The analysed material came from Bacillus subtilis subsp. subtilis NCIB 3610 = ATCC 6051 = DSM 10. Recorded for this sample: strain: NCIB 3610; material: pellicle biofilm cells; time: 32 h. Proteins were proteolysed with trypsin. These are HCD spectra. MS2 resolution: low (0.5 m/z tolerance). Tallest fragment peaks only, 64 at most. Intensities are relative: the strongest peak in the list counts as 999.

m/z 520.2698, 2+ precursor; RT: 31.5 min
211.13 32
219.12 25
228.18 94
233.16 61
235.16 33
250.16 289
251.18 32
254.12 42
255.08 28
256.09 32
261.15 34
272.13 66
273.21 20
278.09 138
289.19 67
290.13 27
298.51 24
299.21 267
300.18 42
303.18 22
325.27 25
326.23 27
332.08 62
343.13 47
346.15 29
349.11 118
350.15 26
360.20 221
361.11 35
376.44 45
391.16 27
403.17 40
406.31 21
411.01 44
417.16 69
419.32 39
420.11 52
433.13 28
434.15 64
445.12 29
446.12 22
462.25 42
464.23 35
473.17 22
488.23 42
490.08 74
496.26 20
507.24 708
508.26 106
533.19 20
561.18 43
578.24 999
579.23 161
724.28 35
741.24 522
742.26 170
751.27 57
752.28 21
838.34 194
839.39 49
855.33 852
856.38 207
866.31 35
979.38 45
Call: ALNYAFANR
Match confidence: confident, 99%
Modified residues: none | Calculated monoisotopic mass: 1038.5247 Da | Precursor mass error: +0.4 ppm | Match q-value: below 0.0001 | Source protein: Uncharacterized protein YqjN (yqjN, P54551) | Species: Bacillus subtilis | Stretches of unproven order: A1-L2, N8-R9
What each peak is:
211.13 32 ?
219.12 25 ?
228.18 94 ?
233.16 61 ?
235.16 33 ?
250.16 289 ?
251.18 32 ?
254.12 42 ?
255.08 28 ?
256.09 32 ?
261.15 34 ?
272.13 66 y_2-NH3
273.21 20 ?
278.09 138 ?
289.19 67 y_2
290.13 27 ?
298.51 24 ?
299.21 267 b_3
300.18 42 ?
303.18 22 ?
325.27 25 ?
326.23 27 ?
332.08 62 ?
343.13 47 y_3-NH3
346.15 29 ?
349.11 118 ?
350.15 26 ?
360.20 221 y_3
361.11 35 y_3 13C
376.44 45 ?
391.16 27 ?
403.17 40 ?
406.31 21 ?
411.01 44 ?
417.16 69 ?
419.32 39 ?
420.11 52 ?
433.13 28 ?
434.15 64 ?
445.12 29 b_4-NH3
446.12 22 ?
462.25 42 b_4
464.23 35 ?
473.17 22 ?
488.23 42 ?
490.08 74 ?
496.26 20 ?
507.24 708 y_4
508.26 106 y_4 13C
533.19 20 b_5
561.18 43 ?
578.24 999 y_5
579.23 161 y_5 13C
724.28 35 y_6-NH3
741.24 522 y_6
742.26 170 y_6 13C
751.27 57 b_7
752.28 21 b_7 13C
838.34 194 y_7-NH3
839.39 49 y_7-NH3 13C
855.33 852 y_7
856.38 207 y_7 13C
866.31 35 ?
979.38 45 ?